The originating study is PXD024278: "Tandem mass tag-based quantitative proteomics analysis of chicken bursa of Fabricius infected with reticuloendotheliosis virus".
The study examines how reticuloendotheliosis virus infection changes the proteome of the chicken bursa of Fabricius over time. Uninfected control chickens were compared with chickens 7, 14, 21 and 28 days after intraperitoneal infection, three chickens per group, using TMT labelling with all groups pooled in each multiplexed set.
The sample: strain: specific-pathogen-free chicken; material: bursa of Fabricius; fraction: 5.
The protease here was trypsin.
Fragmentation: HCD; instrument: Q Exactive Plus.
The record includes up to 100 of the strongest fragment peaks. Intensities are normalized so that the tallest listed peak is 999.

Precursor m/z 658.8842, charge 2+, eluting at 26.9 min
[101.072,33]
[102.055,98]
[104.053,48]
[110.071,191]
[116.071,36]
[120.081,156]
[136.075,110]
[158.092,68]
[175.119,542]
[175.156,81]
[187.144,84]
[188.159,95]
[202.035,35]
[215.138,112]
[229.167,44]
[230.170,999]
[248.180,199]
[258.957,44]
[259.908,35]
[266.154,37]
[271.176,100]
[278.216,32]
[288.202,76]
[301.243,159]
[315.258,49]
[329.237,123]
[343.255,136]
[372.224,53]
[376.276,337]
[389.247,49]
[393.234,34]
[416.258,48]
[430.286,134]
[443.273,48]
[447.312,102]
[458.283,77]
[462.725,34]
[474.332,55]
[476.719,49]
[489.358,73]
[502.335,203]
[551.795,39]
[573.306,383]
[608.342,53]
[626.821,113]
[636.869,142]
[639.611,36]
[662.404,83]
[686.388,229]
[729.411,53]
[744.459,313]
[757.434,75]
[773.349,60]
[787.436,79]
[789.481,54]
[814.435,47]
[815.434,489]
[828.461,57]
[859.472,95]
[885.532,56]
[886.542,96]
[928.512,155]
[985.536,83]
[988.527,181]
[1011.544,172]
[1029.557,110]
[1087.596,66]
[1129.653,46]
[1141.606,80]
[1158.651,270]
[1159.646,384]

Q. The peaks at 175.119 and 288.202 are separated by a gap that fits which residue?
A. For a gap of 113.083, the match is leucine or isoleucine (L/I), with residue mass 113.084.

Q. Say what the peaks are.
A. {"y_1+ +R": 175.119, "y_2+ +I": 288.202, "y_3+ +T": 389.247, "y_4+ +L": 502.335, "y_6+ +LE": 744.459, "y_7+ +D": 859.472, "y_8+ +E": 988.527, "b_1+ +[TMT6plex]-V": 329.237, "b_2+ +E": 458.283, "b_3+ +D": 573.306, "b_4+ +L": 686.388, "b_5+ +E": 815.434, "b_6+ +L": 928.512, "b_7+ +T": 1029.557, "y_1-NH3+": 158.092, "y_2-NH3+": 271.176, "y_3-NH3+": 372.224, "b_7-H2O+": 1011.544, "a_1+": 301.243, "a_2+": 430.286, "a_5+": 787.436, "int(LT-CO)": 187.144, "int(LT)": 215.138, "immonium E": 102.055, "intact tag": 230.170}

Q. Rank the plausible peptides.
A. [TMT6plex]-VEDLELTIR
Assignment confidence: 0.99

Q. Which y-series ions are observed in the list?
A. y1, y2, y3, y4, y6, y7 and y8.

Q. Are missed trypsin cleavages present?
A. Zero.

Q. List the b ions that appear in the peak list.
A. b1, b2, b3, b4, b5, b6 and b7.